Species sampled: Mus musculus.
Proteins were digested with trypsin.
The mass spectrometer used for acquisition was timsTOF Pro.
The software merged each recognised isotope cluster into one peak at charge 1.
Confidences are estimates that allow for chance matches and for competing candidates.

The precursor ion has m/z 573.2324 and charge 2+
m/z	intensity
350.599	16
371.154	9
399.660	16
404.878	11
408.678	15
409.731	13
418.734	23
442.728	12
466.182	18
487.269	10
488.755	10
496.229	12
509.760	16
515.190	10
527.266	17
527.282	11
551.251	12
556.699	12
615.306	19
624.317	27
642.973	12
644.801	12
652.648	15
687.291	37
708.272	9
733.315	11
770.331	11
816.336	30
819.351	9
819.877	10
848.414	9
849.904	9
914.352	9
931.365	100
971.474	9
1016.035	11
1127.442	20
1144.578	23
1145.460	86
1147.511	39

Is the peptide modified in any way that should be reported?
Modified: yes (carbamidomethylation on C5).

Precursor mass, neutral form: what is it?
1144.450 Da, the result of (m/z minus 1.00728) times 2.

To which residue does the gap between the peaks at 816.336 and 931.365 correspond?
They sit 115.029 apart, and that matches aspartate (D) (residue mass 115.027).

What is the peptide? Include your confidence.
DVDEC(+57.02)QHSR
Est. probability: 0.99

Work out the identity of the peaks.
| m/z | ion |
|---|---|
| 399.660 | y6-18^2 |
| 408.678 | y6^2 |
| 466.182 | y7^2 |
| 527.266 | y4 |
| 687.291 | y5 |
| 816.336 | y6 |
| 914.352 | y7-17 |
| 931.365 | y7 |
| 1145.460 | parent |

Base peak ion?
At m/z 931.365: y7, corresponding to the last 7 residues (DECQHSR), charge 1+.

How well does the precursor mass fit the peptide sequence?
The m/z calculates to 573.2356, so the error is -5.7 ppm.